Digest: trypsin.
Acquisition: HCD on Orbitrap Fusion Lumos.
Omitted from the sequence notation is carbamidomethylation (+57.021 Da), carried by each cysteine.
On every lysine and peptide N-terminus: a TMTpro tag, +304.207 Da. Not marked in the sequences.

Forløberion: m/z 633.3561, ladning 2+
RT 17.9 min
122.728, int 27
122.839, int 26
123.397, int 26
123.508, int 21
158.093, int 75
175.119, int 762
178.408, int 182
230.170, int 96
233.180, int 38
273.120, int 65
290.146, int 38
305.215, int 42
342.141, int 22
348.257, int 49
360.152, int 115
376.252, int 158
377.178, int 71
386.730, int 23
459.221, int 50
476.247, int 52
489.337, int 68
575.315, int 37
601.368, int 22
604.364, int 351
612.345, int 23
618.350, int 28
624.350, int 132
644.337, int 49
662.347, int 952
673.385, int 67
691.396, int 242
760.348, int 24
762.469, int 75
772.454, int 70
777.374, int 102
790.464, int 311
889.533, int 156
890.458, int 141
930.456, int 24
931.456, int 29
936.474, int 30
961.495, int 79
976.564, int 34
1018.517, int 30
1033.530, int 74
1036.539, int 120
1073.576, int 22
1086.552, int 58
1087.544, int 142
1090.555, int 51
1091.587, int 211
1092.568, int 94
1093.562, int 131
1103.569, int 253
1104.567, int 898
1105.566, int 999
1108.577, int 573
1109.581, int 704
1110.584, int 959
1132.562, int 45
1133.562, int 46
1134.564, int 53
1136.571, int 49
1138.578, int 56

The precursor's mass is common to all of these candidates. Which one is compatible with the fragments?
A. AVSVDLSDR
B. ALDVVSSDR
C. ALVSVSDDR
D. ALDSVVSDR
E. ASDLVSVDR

Option: D; peptide: ALDSVVSDR. Compare the matched b and y ions: 8 for A, 12 for B, 8 for C, 16 for D and 10 for E.

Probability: 99%
Fragment annotation: y1-NH3 = 158.09, y1 = 175.12, y2-NH3 = 273.12, y2 = 290.15, intact tag = 305.22, a1 = 348.26, y3-NH3 = 360.15, b1 = 376.25, y3 = 377.18, y4-NH3 = 459.22, y4 = 476.25, b2 = 489.34, y5 = 575.32, b3 = 604.36, precursor-H2O^2 = 624.35, y6-H2O = 644.34, y6 = 662.35, b4-H2O = 673.39, b4 = 691.40, y7-NH3 = 760.35, a5 = 762.47, b5-H2O = 772.45, y7 = 777.37, b5 = 790.46, b6 = 889.53, y8 = 890.46, b7 = 976.56, b8-H2O = 1073.58, b8 = 1091.59